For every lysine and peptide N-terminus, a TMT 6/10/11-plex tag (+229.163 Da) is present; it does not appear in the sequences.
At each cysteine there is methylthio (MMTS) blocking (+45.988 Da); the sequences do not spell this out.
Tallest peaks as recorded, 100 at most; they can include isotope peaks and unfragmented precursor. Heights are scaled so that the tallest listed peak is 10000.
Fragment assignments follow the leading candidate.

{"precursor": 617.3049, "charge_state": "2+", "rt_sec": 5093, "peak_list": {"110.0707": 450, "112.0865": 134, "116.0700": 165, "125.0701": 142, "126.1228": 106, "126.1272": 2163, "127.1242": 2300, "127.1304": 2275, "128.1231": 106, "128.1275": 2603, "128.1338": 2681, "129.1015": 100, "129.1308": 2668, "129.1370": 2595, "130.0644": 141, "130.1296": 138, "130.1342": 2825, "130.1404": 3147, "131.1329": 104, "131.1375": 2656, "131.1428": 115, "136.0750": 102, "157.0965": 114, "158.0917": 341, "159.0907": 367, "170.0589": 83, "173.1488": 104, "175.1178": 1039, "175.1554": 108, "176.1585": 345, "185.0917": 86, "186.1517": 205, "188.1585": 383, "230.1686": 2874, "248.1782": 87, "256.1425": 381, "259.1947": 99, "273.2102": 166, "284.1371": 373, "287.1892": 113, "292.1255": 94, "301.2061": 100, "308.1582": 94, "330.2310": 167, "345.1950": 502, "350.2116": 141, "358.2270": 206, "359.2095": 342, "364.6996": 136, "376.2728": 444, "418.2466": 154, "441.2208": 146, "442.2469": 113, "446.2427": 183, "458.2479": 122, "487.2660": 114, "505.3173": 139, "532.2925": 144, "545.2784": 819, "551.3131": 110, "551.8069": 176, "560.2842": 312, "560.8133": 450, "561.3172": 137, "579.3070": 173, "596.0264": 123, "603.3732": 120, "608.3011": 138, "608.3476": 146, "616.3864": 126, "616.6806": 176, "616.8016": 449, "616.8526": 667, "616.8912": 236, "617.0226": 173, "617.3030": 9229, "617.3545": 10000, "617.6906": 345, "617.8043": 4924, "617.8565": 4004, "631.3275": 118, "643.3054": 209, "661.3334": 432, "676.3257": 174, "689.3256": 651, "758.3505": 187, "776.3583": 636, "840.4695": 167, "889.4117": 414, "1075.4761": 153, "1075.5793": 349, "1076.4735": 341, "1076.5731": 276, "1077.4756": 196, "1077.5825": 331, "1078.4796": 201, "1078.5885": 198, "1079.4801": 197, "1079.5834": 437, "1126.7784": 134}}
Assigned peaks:
m/z 175.12: y1 +R
m/z 458.25: y3 +PW
m/z 545.28: y4 +S
m/z 889.41: y7 +TNE
m/z 345.20: b1 +D
m/z 446.24: b2 +T
m/z 560.28: b3 +N
m/z 689.33: b4 +E
m/z 776.36: b5 +S
m/z 158.09: y1-17
m/z 441.22: y3-17
m/z 758.35: b5-18
m/z 418.25: a2
m/z 532.29: a3
m/z 661.33: a4
m/z 608.30: precursor-18(2+)
m/z 617.30: precursor(2+)
m/z 112.09: imm R-17
m/z 159.09: imm W
m/z 230.17: cleaved tag
m/z 126.12: reporter
m/z 126.13: reporter
m/z 127.12: reporter
m/z 127.13: reporter
m/z 128.12: reporter
m/z 128.13: reporter
m/z 128.13: reporter
m/z 129.13: reporter
m/z 129.14: reporter
m/z 130.13: reporter
m/z 130.13: reporter
m/z 130.14: reporter
m/z 131.13: reporter
m/z 131.14: reporter
m/z 131.14: reporter
m/z 617.80: precursor(2+)+i
ID: DTNESPWR (0.99)
Modified residues: only the fixed ones
Calculated monoisotopic mass: 1232.5989 Da
Matched intensity: 65%
Bonds covered: 6 of 7
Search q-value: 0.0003

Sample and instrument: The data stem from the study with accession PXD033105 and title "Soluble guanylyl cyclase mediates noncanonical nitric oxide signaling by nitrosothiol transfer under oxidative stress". Species in the dataset: Mus musculus and Rattus norvegicus. The proteins underwent trypsin digestion. Spectrometer: Q Exactive HF.